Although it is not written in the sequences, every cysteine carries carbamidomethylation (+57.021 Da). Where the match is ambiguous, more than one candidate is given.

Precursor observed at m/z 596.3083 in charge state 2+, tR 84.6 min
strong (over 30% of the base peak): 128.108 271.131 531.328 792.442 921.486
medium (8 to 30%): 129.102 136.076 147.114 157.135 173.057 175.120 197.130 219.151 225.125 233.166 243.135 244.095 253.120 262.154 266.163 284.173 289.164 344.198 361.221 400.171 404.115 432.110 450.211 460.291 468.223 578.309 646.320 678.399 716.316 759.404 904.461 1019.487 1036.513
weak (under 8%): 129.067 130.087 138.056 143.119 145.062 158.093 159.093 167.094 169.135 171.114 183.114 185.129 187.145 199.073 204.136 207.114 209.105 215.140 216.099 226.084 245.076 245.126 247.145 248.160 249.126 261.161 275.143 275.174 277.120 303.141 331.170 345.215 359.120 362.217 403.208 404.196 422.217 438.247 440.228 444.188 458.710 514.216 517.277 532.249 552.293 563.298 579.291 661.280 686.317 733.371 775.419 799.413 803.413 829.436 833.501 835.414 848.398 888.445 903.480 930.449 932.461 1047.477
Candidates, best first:
1) [+42.0106]-LDENFAVVSR, probability 85%
Formula: C52H82N14O18
Precursor error: +7.5 ppm
Backbone bonds with an ion: 9 of 9
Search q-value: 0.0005
Measured neutral mass: 1190.602 Da
Residues whose order the peaks leave open: none
Ions assigned:
128.108 a1
531.328 y5
921.486 y8
792.442 y7
271.131 b2
678.399 y6
1036.513 y9
175.120 y1
460.291 y4
243.135 a2
361.221 y3
253.120 b2-18
244.095 EN internal
262.154 y2
904.461 y8-17
400.171 b3
344.198 y3-17
1019.487 y9-17
245.126 y2-17
514.216 b4
158.093 y1-17
903.480 y8-18
775.419 y7-17
226.084 EN-18 internal
143.119 AV-28 internal
216.099 EN-28 internal
171.114 AV internal
359.120 DEN internal

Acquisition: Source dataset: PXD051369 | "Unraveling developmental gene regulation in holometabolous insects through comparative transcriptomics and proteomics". The sample derives from Bombyx mori. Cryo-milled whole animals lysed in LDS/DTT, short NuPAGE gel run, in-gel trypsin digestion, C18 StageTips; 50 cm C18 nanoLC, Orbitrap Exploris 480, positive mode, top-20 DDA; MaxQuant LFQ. The protease here was trypsin. The spectra come from Orbitrap Exploris 480, and fragmentation was by HCD.